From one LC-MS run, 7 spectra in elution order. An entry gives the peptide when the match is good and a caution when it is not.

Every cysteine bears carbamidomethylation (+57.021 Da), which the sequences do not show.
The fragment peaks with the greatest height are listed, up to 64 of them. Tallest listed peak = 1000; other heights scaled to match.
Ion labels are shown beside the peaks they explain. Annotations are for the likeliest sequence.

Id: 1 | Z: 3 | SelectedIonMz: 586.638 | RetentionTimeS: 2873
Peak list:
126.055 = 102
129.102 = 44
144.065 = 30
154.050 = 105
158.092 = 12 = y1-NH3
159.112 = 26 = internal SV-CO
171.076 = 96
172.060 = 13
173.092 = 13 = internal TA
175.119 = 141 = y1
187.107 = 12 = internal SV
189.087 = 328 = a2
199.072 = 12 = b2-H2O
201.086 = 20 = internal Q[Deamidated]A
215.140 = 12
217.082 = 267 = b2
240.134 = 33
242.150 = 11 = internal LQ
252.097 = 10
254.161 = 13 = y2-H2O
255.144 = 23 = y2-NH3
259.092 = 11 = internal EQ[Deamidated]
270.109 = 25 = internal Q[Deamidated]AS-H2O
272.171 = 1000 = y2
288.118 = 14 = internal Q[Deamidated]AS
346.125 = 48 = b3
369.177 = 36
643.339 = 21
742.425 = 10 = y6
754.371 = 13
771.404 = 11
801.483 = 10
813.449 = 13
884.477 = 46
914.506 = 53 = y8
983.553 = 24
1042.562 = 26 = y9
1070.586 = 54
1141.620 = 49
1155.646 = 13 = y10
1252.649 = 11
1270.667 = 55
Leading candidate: SEQ[Deamidated]ASVLQTALNKDPR, probability 0.98
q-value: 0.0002
Neutral mass: 1756.892 Da

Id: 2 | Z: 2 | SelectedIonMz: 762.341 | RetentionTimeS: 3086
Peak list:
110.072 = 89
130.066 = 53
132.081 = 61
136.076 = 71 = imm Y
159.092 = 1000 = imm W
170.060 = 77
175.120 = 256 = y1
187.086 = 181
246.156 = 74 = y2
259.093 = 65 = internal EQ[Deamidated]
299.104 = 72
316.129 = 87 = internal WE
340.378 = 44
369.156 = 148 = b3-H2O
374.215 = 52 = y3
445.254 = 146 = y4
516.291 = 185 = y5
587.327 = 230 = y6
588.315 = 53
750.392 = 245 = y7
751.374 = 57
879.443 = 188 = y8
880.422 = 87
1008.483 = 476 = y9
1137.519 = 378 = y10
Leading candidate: EAWEQ[Deamidated]EYAAAQAR, probability 0.40
Neutral mass: 1522.667 Da

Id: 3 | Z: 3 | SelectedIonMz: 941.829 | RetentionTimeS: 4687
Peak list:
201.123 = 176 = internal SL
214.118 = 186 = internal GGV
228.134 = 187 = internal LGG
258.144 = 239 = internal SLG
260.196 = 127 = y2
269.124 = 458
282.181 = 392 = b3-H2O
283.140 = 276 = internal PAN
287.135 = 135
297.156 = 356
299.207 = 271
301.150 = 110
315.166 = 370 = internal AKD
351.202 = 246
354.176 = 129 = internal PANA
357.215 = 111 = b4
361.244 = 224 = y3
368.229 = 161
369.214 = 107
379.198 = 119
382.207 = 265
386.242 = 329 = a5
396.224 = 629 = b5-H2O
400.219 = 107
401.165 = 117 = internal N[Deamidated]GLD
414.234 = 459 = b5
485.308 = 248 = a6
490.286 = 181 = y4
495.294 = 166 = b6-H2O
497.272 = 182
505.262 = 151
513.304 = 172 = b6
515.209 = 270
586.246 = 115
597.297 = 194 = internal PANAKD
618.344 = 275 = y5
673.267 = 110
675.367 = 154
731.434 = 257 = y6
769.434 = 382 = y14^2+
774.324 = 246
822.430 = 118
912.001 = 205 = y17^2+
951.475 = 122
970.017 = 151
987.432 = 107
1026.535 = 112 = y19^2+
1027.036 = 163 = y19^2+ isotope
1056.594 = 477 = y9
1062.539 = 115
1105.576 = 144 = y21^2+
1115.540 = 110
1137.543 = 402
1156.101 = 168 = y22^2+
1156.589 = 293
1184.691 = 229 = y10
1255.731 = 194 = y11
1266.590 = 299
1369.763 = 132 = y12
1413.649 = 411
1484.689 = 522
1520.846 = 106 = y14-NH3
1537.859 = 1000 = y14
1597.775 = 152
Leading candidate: VSLGGVTSANN[Deamidated]GLDPANAKDPILQETIK, probability 0.85; VSLGGVTSAN[Deamidated]NGLDPANAKDPILQETIK, probability 0.10
The peaks do not settle the modification site.
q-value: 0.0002
Neutral mass: 2822.465 Da

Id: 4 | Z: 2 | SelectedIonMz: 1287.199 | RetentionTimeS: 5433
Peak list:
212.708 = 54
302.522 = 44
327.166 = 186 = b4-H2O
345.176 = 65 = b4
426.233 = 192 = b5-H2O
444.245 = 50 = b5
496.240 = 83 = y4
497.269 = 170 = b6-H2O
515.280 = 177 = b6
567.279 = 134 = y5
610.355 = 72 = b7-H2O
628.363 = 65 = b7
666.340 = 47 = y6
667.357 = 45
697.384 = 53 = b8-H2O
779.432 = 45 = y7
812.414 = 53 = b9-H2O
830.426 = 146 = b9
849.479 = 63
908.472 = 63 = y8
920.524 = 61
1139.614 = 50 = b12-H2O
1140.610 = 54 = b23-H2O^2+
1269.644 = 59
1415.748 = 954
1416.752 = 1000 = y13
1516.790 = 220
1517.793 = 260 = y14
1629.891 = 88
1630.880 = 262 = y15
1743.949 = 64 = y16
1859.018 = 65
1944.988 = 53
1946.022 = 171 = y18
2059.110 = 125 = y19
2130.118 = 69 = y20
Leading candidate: SGVTVALSDILTPPN[Deamidated]KAEIVAGYEK, probability 0.70
Neutral mass: 2572.383 Da

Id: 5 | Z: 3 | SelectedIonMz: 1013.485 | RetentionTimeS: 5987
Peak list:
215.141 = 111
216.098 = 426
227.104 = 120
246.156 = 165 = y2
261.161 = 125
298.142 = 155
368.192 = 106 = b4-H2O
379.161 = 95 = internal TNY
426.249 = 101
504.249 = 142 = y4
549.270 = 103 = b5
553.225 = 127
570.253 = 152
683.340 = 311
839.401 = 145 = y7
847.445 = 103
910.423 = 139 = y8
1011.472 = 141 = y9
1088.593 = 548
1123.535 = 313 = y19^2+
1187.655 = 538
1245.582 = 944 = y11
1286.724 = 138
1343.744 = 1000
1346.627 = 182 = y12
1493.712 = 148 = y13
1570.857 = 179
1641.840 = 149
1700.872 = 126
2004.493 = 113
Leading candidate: GLTNYWGYNTLNFFTPHTAYATEEAR selected as M+1, probability 0.90
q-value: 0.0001
Neutral mass: 3037.433 Da (M+1 peak)

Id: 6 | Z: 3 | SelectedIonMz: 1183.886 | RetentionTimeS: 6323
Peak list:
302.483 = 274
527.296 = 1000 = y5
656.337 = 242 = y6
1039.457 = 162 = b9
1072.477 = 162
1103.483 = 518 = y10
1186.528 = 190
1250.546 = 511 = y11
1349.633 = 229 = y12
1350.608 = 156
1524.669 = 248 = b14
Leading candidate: EGNDLIHEMEEAGVFDKTALVFGQM[Oxidation]DEPPGTR selected as M+1, probability 0.60
Neutral mass: 3548.636 Da (M+1 peak)

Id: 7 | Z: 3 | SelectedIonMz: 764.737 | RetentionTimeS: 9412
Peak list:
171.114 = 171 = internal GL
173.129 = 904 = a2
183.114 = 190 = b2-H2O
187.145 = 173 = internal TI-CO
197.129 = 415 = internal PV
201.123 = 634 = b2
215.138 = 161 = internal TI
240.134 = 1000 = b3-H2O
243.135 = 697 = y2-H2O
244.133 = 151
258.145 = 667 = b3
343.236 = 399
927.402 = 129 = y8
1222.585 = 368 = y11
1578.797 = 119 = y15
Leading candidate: LSGLETITAAIPVVASEDLIEI plus a potassium ion in place of a proton (+37.956 Da), site not determined, probability 0.40
Neutral mass: 2291.189 Da

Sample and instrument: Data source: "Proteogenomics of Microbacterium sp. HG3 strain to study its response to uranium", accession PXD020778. Organism of origin: Microbacterium sp. Experimental condition: strain: HG3. The protein sample was treated with trypsin for digestion. Measurements were performed with Q Exactive HF as the instrument.